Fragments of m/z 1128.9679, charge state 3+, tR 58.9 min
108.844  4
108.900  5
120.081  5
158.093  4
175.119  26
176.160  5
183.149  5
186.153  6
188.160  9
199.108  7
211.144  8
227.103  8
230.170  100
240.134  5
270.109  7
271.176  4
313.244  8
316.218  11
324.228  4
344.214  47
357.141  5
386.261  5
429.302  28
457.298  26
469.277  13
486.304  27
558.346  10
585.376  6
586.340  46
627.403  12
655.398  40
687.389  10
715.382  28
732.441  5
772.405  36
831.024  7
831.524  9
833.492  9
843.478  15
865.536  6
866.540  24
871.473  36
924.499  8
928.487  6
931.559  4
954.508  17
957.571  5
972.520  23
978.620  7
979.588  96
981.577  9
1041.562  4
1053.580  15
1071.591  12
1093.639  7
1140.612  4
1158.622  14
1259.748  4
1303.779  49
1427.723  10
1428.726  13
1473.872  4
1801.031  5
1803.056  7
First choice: [TMT6plex]-NLEEGVTVSPGDPEAK[TMT6plex]PLIFTFVPTLR (99%)
Formula: C150[13C]8H252N34[15N]2O45
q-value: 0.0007
Protein match: Isoform 4 of Muscular LMNA-interacting protein (Mlip, Q5FW52-4)
Residues: 17-43
Organism: Mus musculus
Precursor neutral mass: 3383.882 Da
Ions assigned:
m/z 175.119: y1
m/z 486.304: y4
m/z 585.376: y5
m/z 732.441: y6
m/z 833.492: y7
m/z 1093.639: y9
m/z 1303.779: y11
m/z 831.024: y12++
m/z 866.540: y13++
m/z 979.588: y15++
m/z 344.214: b1
m/z 457.298: b2
m/z 586.340: b3
m/z 715.382: b4
m/z 772.405: b5
m/z 871.473: b6
m/z 972.520: b7
m/z 1071.591: b8
m/z 1158.622: b9
m/z 1427.723: b12
m/z 1041.562: b16++
m/z 158.093: y1-NH3
m/z 271.176: y2-NH3
m/z 469.277: y4-NH3
m/z 954.508: b7-H2O
m/z 1053.580: b8-H2O
m/z 1140.612: b9-H2O
m/z 316.218: a1
m/z 429.302: a2
m/z 558.346: a3
m/z 687.389: a4
m/z 843.478: a6
m/z 183.149: PL-CO internal
m/z 199.108: PT internal
m/z 211.144: PL internal
m/z 227.103: PE internal
m/z 270.109: PGD internal
m/z 324.228: PLI internal
m/z 357.141: SPGD internal
m/z 655.398: PEAK[TMT6plex] internal
m/z 865.536: PEAK[TMT6plex]PL internal
m/z 120.081: immonium F
m/z 230.170: tag ion
m/z 831.524: y12++ isotope
m/z 1428.726: b12 isotope

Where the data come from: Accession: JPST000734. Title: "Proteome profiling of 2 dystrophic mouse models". The sample is from Mus musculus. Recorded for this sample: strain: C57BL/6 background; material: tibialis anterior muscle; health: mixed: healthy and Duchenne muscular dystrophy models; multiplexed genotypes: wild type, mdx, mdx52 (3 mice each); fraction: IEF fraction 41. Digested with trypsin. Spectra from Q Exactive, fragmentation method HCD.